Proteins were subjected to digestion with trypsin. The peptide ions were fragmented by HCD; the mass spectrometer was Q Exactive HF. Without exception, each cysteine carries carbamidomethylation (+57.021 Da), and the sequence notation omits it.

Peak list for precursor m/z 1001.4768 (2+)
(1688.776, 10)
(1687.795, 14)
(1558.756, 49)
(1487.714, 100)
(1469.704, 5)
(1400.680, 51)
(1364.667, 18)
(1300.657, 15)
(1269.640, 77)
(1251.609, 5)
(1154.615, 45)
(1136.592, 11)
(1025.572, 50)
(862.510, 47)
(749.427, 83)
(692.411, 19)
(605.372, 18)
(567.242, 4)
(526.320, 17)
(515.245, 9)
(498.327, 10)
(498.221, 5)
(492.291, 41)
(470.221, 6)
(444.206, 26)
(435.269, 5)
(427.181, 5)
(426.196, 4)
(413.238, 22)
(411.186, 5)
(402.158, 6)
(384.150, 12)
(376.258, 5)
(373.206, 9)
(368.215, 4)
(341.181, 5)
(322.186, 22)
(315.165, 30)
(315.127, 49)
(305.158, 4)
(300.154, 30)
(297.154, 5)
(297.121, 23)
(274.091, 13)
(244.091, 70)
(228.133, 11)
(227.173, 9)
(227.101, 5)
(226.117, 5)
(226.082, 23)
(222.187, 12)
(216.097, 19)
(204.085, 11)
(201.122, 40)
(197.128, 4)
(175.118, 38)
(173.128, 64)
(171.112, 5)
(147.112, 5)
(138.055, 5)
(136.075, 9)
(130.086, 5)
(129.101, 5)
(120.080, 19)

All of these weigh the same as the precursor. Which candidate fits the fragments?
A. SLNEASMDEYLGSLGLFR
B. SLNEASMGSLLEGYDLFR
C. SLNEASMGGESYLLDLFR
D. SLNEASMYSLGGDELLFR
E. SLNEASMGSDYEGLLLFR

Pick A, SLNEASMDEYLGSLGLFR.

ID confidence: very high, 99%
Ions assigned:
ion	m/z
immonium F	120.08
immonium Y	136.08
int(LG)	171.11
a2	173.13
y1	175.12
b2	201.12
int(NE-CO)	216.10
int(NE-H2O)	226.08
int(LN)	228.13
int(NE)	244.09
b3-H2O	297.15
y2-NH3	305.16
int(NEA)	315.13
b3	315.17
y2	322.19
int(NEAS)	402.16
b4-H2O	426.20
b4-NH3	427.18
y3	435.27
b4	444.21
y4	492.29
b5-NH3	498.22
b5	515.25
y5	605.37
y6	692.41
y7	749.43
y8	862.51
y9	1025.57
y10	1154.62
y11	1269.64
y12	1400.68
y13-H2O	1469.70
y13	1487.71
y14	1558.76
y15	1687.80